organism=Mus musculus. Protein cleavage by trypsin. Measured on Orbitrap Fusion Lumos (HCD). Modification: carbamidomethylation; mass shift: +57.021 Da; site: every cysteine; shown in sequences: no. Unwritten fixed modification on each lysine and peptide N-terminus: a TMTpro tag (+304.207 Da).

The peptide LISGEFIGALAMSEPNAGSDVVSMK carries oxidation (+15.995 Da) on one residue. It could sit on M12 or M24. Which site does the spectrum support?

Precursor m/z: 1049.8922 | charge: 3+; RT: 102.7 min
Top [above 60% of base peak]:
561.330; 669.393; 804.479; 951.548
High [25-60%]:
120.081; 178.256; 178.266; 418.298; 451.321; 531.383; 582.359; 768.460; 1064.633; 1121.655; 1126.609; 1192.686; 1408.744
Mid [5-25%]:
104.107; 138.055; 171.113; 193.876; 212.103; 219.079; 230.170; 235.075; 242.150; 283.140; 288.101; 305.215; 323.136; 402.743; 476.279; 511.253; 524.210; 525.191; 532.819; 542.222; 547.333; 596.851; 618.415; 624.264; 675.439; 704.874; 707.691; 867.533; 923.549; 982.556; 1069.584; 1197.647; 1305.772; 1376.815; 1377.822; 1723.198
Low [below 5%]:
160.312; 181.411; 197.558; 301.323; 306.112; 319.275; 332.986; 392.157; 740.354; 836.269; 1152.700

What is seen for y3 at 669.393, y4 at 768.460 and y11 at 1408.744 fits M12 and does not fit M24. The site is M12, and the peptide is written LISGEFIGALAM(+15.99)SEPNAGSDVVSMK.

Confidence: 99%
Peak labels: 120.081 = immonium F; 171.113 = internal IG; 212.103 = internal PN; 219.079 = internal AM(+15.99); 235.075 = internal M(+15.99)S; 242.150 = internal IGA; 283.140 = internal PNA; 288.101 = internal AM(+15.99)S-H2O; 305.215 = cleaved tag; 306.112 = internal AM(+15.99)S; 418.298 = b1; 451.321 = y1; 531.383 = b2; 542.222 = internal PNAGSD; 582.359 = y2; 618.415 = b3; 669.393 = y3; 675.439 = b4; 704.874 = y11^2; 768.460 = y4; 804.479 = b5; 867.533 = y5; 923.549 = a6; 951.548 = b6; 982.556 = y6; 1064.633 = b7; 1069.584 = y7; 1121.655 = b8; 1126.609 = y8; 1192.686 = b9; 1197.647 = y9; 1305.772 = b10; 1376.815 = b11; 1377.822 = b11+i; 1408.744 = y11